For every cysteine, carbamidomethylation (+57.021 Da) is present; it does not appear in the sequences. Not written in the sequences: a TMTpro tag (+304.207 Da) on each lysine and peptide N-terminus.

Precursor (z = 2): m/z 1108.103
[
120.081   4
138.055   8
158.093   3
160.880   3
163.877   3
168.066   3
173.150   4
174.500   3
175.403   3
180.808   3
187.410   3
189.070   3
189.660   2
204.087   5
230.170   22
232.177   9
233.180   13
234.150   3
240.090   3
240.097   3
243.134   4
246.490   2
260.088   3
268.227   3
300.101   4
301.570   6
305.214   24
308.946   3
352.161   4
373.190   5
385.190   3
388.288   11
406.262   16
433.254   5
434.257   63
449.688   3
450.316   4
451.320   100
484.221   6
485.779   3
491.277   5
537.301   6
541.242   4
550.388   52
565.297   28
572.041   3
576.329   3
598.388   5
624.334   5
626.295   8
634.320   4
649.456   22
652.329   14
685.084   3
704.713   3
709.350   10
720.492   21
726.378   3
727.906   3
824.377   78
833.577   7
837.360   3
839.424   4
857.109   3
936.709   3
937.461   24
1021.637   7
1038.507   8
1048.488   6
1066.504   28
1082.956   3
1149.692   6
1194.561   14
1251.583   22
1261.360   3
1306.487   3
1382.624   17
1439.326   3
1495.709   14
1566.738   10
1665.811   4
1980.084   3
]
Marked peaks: int GM at 189.070, int LE at 243.134, int SGD at 260.088, intact tag at 305.214, int GMLA at 373.190, a_1+ at 406.262, b_1+ at 434.257, y_1+ at 451.320, a_2+ at 537.301, y_2+ at 550.388, b_2+ at 565.297, a_3+ at 624.334, b_3-H2O+ at 634.320, y_3+ at 649.456, b_3+ at 652.329, b_4+ at 709.350, y_4+ at 720.492, b_5+ at 824.377, y_5+ at 833.577, b_6+ at 937.461, y_7+ at 1021.637, a_7+ at 1038.507, b_7-H2O+ at 1048.488, b_7+ at 1066.504, y_8+ at 1149.692, b_8+ at 1194.561, b_9+ at 1251.583, b_10+ at 1382.624, b_11+ at 1495.709, b_12+ at 1566.738, b_13+ at 1665.811
Candidate: EMSGDLEQGMLAVVK
Confidence: secure, 99%
Formula: C83[13C]14H165N19[15N]4O30S2; Calculated monoisotopic mass: 2214.1885 Da; Share of listed intensity explained: 74%

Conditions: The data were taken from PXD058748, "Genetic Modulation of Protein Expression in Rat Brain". Sample species: Rattus norvegicus. Experimental condition: material: whole brain. Proteins were digested with trypsin. Peptides were fragmented with HCD and the spectra were recorded on Orbitrap Fusion.